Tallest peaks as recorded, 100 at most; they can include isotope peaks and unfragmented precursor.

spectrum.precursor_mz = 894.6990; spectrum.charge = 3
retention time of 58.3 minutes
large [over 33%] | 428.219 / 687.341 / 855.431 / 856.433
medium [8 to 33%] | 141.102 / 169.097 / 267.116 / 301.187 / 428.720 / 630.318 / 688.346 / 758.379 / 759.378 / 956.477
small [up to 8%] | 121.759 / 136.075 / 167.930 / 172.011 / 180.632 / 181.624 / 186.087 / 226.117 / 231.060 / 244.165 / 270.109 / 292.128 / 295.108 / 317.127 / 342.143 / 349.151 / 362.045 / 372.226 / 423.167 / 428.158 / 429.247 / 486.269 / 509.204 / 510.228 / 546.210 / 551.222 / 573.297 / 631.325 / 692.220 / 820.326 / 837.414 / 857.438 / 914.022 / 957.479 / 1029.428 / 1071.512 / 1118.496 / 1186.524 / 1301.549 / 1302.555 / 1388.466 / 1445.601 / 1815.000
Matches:
- MYQGAGPDMGGAGGMDDDTPAGGSGGAGPK, probability 99%
Elemental formula: C107H164N32O43S3
Theoretical neutral mass: 2681.0792 Da
Precursor error: -1.5 ppm
Explained intensity: 87%
Cleavages seen: 18 of 29
Measured neutral mass: 2681.075 Da
Explained peaks: y2 = 244.165, y3 = 301.187, y4 = 372.226, y5 = 429.247, y6 = 486.269, y7 = 573.297, y8 = 630.318, y9 = 687.341, y10 = 758.379, y11 = 855.431, y11(2+) = 428.219, y12 = 956.477, y13 = 1071.512, y14 = 1186.524, y15 = 1301.549, b2 = 295.108, b3 = 423.167, b5 = 551.222, b8 = 820.326, y11-18 = 837.414, a2 = 267.116, int. PA-28 = 141.102, int. PA = 169.097, int. QG = 186.087, int. AGP = 226.117, int. DD = 231.060, int. GPD = 270.109, int. YQ = 292.128, int. MGGA = 317.127, int. YQG = 349.151, imm(Y) = 136.075, y11(2+) M+1 = 428.720, y8 M+1 = 631.325, y9 M+1 = 688.346, y10 M+1 = 759.378, y11 M+1 = 856.433, y11 M+2 = 857.438, y12 M+1 = 957.479, y15 M+1 = 1302.555

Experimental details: The material is from Arabidopsis thaliana. Sample conditions: genotype: DCS2 overexpression (YFP tag); treatment: immunoprecipitation bait DCS2 (YFP tag). Digested with trypsin. The measurements used Orbitrap Fusion as the mass spectrometer and HCD for fragmentation.